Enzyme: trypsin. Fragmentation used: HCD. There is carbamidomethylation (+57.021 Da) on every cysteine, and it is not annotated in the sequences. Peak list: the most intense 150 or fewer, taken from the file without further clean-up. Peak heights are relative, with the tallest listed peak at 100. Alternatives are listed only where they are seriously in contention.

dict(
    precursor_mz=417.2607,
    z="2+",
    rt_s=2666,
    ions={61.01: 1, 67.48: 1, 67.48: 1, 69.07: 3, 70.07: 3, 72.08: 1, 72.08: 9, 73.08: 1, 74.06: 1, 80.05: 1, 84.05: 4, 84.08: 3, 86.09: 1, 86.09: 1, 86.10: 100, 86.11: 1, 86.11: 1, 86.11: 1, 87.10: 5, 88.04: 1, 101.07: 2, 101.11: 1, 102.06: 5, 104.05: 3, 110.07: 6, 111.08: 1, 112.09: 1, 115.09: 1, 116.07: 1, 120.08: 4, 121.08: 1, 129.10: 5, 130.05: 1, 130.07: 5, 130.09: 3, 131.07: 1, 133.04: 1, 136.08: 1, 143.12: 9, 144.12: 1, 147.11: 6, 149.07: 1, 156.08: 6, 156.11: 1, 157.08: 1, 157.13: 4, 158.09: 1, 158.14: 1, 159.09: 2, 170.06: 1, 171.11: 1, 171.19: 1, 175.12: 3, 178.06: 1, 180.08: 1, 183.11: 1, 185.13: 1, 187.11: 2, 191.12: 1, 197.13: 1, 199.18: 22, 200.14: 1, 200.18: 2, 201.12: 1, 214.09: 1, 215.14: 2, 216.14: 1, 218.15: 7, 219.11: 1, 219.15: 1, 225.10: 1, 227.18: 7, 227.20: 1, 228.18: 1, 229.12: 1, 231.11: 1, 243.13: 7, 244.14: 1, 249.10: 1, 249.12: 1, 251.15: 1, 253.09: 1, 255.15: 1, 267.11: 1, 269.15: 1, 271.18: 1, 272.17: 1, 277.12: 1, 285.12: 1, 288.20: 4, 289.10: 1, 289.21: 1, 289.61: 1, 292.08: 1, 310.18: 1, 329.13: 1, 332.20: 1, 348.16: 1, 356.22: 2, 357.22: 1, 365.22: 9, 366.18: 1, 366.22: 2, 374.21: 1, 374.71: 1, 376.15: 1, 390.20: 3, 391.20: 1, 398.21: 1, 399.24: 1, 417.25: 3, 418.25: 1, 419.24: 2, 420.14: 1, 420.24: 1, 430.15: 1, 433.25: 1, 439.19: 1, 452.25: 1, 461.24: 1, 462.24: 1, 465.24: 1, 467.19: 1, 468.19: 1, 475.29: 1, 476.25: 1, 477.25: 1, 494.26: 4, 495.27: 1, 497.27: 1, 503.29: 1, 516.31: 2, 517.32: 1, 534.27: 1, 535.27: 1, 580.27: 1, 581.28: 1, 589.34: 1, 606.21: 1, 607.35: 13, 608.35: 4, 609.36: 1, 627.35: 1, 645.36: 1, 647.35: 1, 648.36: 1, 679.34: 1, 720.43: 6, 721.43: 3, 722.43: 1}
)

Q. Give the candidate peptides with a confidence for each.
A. ILLEFAK
Estimated confidence: confident

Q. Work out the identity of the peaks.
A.
mz,ion
147.11,y1 +K
218.15,y2 +A
365.22,y3 +F
494.26,y4 +E
607.35,y5 +L
720.43,y6 +L
227.18,b2 +IL
129.10,y1-H2O
130.09,y1-NH3
200.14,y2-H2O
201.12,y2-NH3
476.25,y4-H2O
589.34,y5-H2O
199.18,a2
191.12,internal-FA-CO
215.14,internal-LE-CO
219.11,internal-FA
243.13,internal-LE
249.12,internal-EF-CO
277.12,internal-EF
348.16,internal-EFA
356.22,internal-LLE
390.20,internal-LEF
461.24,internal-LEFA
503.29,internal-LLEF
84.05,Imm-E-H2O
84.08,Imm-K-NH3
86.10,Imm-L/I
101.11,Imm-K
102.06,Imm-E
120.08,Imm-F
121.08,Imm-F iso1
200.18,a2 iso1
216.14,internal-LE-CO iso1
219.15,y2 iso1
228.18,b2 iso1
244.14,internal-LE iso1
357.22,internal-LLE iso1
366.22,y3 iso1
391.20,internal-LEF iso1
462.24,internal-LEFA iso1
477.25,y4-H2O iso1
495.27,y4 iso1
608.35,y5 iso1
609.36,y5 iso2
721.43,y6 iso1
722.43,y6 iso2

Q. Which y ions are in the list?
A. y1, y2, y3, y4, y5 and y6.

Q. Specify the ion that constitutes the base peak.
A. m/z 86.10 = Imm-L/I; the immonium ion of leucine or isoleucine.

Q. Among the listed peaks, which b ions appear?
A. b2.

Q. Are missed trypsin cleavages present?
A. Count: 0.